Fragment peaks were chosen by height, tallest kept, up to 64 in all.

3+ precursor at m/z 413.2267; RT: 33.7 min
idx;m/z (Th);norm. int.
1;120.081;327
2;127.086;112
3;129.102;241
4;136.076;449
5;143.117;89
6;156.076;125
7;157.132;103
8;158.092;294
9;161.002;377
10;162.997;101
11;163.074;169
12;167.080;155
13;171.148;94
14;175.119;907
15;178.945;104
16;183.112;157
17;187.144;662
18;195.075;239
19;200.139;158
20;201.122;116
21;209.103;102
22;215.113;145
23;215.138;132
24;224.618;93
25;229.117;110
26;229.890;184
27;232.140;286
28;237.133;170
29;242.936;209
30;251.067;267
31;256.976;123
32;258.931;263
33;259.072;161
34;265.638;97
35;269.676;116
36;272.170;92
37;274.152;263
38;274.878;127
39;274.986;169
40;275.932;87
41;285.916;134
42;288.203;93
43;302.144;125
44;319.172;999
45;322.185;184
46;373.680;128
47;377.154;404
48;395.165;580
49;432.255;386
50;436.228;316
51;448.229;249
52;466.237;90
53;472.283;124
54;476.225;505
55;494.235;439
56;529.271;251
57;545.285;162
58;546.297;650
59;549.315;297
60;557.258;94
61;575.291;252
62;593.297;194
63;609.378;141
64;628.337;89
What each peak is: y(1)-NH3 at 158.092, y(1) at 175.119, int(LS-H2O) at 183.112, int(LS) at 201.122, y(2)-NH3 at 215.113, y(2) at 232.140, int(HV) at 237.133, y(3)-NH3 at 302.144, y(3) at 319.172, b(3)-H2O at 377.154, b(3) at 395.165, y(4) at 432.255, a(4) at 466.237, b(4)-H2O at 476.225, b(4) at 494.235, y(5)-NH3 at 529.271, y(5) at 546.297, b(5)-H2O at 575.291, b(5) at 593.297, y(6)-NH3 at 628.337
Peptide matches: {"EQHVVVNLSGR": "99%"}
PTMs: none | Precursor mass error: +0.6 ppm | Intensity explained: 47% | Bonds covered: 8 of 10 | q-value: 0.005 | Protein match: Tryptophan synthase (PTSG_03521, F2U5U9) | Precursor neutral mass: 1236.658 Da | Order not fixed by the main ion series: E1-H3

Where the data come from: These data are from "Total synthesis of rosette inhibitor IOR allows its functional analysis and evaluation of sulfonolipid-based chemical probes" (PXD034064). Peptides were produced with trypsin as the protease.